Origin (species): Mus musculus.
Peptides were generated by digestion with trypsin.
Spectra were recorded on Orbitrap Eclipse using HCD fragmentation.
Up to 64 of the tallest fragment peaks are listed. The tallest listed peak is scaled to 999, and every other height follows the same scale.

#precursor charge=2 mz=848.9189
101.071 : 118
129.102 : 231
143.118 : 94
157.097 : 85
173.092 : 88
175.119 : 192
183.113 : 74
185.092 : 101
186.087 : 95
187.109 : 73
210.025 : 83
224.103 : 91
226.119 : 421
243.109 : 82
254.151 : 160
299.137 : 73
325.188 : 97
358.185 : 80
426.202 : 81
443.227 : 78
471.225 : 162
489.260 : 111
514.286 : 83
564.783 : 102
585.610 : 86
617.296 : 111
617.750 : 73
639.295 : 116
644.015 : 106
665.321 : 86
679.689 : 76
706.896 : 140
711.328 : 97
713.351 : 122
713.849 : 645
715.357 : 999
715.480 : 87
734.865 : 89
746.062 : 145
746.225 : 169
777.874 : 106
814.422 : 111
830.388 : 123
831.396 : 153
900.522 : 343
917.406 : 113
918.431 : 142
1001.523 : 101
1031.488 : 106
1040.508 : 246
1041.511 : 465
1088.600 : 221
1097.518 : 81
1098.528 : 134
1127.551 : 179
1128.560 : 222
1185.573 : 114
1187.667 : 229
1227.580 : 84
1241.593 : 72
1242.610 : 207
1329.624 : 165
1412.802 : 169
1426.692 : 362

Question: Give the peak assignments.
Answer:
m/z 175.119: y1 +R
m/z 489.260: y3 +WQ
m/z 715.357: y5 +PE
m/z 830.388: y6 +D
m/z 917.406: y7 +S
m/z 1127.551: y9 +PL
m/z 1241.593: y11 +GG
m/z 713.351: y13(2+) +PS
m/z 173.092: b2 +AT
m/z 254.151: b3-H2O
m/z 299.137: int. PSGG
m/z 325.188: int. GGPL
m/z 101.071: imm. Q
m/z 1128.560: y9 M+1

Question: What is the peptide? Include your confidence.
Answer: ATVPSGGPLSDPEWQR [0.99]

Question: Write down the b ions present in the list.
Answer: b2.

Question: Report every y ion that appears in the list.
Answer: y1, y3, y5, y6, y7, y9, y11 and y13.

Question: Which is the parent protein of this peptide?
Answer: Non-receptor tyrosine-protein kinase TNK1 (Tnk1, Q99ML2), residues 578 to 593.

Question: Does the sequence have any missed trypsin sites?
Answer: No site was missed.